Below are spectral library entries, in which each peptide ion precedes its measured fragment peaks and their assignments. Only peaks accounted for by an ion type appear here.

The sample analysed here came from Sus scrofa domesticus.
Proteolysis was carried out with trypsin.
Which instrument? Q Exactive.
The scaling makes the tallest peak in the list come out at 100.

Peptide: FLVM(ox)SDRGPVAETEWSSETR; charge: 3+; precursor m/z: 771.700
  m=102.055 h=10.8 [immonium E]
  m=120.081 h=100.0 [immonium F]
  m=159.092 h=28.1 [immonium W]
  m=175.119 h=28.4 [y1]
  m=185.164 h=10.7 [int. LV-CO]
  m=197.128 h=4.4 [int. PV]
  m=213.160 h=7.4 [int. LV]
  m=231.098 h=8.6 [int. ET]
  m=233.165 h=88.7 [a2]
  m=247.110 h=4.2 [int. VM(ox)]
  m=259.139 h=4.6 [y2-NH3]
  m=261.159 h=57.6 [b2]
  m=276.165 h=35.9 [y2]
  m=360.226 h=9.3 [b3]
  m=405.208 h=8.2 [y3]
  m=492.241 h=16.5 [y4]
  m=559.784 h=4.2 [b10²⁺]
  m=579.274 h=45.7 [y5]
  m=765.349 h=58.0 [y6]
  m=802.877 h=13.3 [y14²⁺]
  m=860.397 h=7.8 [y15²⁺]
  m=865.439 h=3.7 [b7]
  m=894.387 h=22.1 [y7]
  m=903.920 h=19.9 [y16²⁺]
  m=922.436 h=11.1 [b8]
  m=945.436 h=28.3 [y17-CH4SO²⁺]
  m=977.433 h=17.9 [y17²⁺]
  m=994.972 h=42.3 [y18-CH4SO²⁺]
  m=995.457 h=76.7 [y8]
  m=1026.958 h=9.1 [y18²⁺]
  m=1124.482 h=10.8 [y9]
  m=1189.587 h=4.3 [b11]
  m=1195.535 h=20.7 [y10]
ID confidence: 0.99

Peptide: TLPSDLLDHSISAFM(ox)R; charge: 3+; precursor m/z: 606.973
  m=110.072 h=62.8 [immonium H]
  m=120.081 h=38.5 [immonium F]
  m=157.097 h=7.6 [int. PS-CO]
  m=173.128 h=7.4 [int. SI-CO]
  m=175.119 h=13.7 [y1]
  m=185.092 h=6.5 [int. PS]
  m=187.144 h=100.0 [a2]
  m=197.128 h=5.3 [b2-H2O]
  m=199.180 h=22.7 [int. LL-CO]
  m=201.123 h=8.6 [int. SI]
  m=215.139 h=17.2 [b2]
  m=227.175 h=7.4 [int. LL]
  m=229.117 h=4.6 [int. DL]
  m=282.107 h=5.1 [int. PSD-H2O]
  m=300.118 h=22.6 [int. PSD]
  m=316.148 h=5.2 [int. SDL]
  m=413.205 h=12.0 [int. LPSD]
  m=526.289 h=4.3 [int. PSDLL]
  m=563.292 h=13.1 [y5-CH4SO]
  m=627.293 h=9.9 [y5]
  m=641.312 h=7.7 [int. PSDLLD]
  m=676.379 h=10.5 [y6-CH4SO]
  m=722.367 h=8.9 [y6-H2O]
  m=740.380 h=6.1 [y6]
  m=754.360 h=6.3 [y13²⁺]
  m=754.861 h=6.9 [y13²⁺ 13C]
  m=763.407 h=18.8 [y7-CH4SO]
  m=770.891 h=17.2 [y14-CH4SO²⁺]
  m=802.888 h=7.3 [y14²⁺]
  m=827.405 h=13.5 [y7]
  m=900.469 h=17.8 [y8-CH4SO]
  m=964.469 h=6.5 [y8]
  m=1015.493 h=14.9 [y9-CH4SO]
  m=1079.491 h=6.2 [y9]
  m=1128.573 h=6.0 [y10-CH4SO]
ID confidence: 0.99

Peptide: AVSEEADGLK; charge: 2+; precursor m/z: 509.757
  m=102.056 h=4.9 [immonium E]
  m=129.102 h=79.4 [y1-H2O]
  m=130.086 h=19.4 [y1-NH3]
  m=143.118 h=100.0 [a2]
  m=147.113 h=37.4 [y1]
  m=171.113 h=22.4 [b2]
  m=260.196 h=4.3 [y2]
  m=317.217 h=22.1 [y3]
  m=432.243 h=6.3 [y4]
  m=503.281 h=6.8 [y5]
  m=632.319 h=16.3 [y6]
  m=743.354 h=4.9 [y7-H2O]
  m=848.400 h=44.8 [y8]
ID confidence: 0.99

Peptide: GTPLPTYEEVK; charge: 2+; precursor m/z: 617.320
  m=102.055 h=12.1 [immonium E]
  m=129.102 h=100.0 [y1-H2O]
  m=130.086 h=13.2 [y1-NH3]
  m=131.081 h=11.9 [a2]
  m=136.076 h=45.8 [immonium Y]
  m=147.113 h=24.8 [y1]
  m=159.077 h=11.4 [b2]
  m=238.118 h=20.4 [b3-H2O]
  m=246.181 h=8.0 [y2]
  m=256.129 h=7.3 [b3]
  m=433.218 h=23.7 [y7²⁺]
  m=620.254 h=17.1 [int. PTYEE]
  m=719.325 h=9.8 [int. PTYEEV]
  m=768.376 h=12.9 [y6]
  m=865.430 h=87.2 [y7]
  m=1075.557 h=8.5 [y9]
ID confidence: 0.99

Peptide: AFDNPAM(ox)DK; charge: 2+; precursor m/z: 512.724
  m=120.081 h=100.0 [immonium F]
  m=129.102 h=66.4 [y1-H2O]
  m=130.086 h=14.2 [y1-NH3]
  m=147.113 h=18.1 [y1]
  m=191.118 h=55.2 [a2]
  m=219.113 h=10.2 [b2]
  m=316.131 h=5.0 [b3-H2O]
  m=334.139 h=5.5 [b3]
  m=345.177 h=5.2 [y3-CH4SO]
  m=409.174 h=9.7 [y3]
  m=431.157 h=6.0 [b4-NH3]
  m=480.210 h=5.9 [y4]
  m=577.264 h=28.9 [y5]
  m=691.313 h=7.8 [y6]
  m=742.337 h=12.2 [y7-CH4SO]
  m=806.333 h=11.9 [y7]
ID confidence: 0.99

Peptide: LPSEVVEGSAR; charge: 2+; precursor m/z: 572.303
  m=102.055 h=5.7 [immonium E]
  m=158.095 h=5.8 [y1-NH3]
  m=175.119 h=41.4 [y1]
  m=183.149 h=31.7 [a2]
  m=211.144 h=18.5 [b2]
  m=296.124 h=19.3 [int. PSE-H2O]
  m=314.135 h=11.9 [int. PSE]
  m=316.150 h=10.0 [int. SEV]
  m=390.208 h=37.8 [y4]
  m=413.201 h=9.2 [int. PSEV]
  m=515.758 h=23.9 [y10²⁺]
  m=519.252 h=41.5 [y5]
  m=618.320 h=84.0 [y6]
  m=717.386 h=44.9 [y7]
  m=846.431 h=40.1 [y8]
  m=933.460 h=100.0 [y9]
  m=1030.508 h=19.5 [y10]
ID confidence: 0.99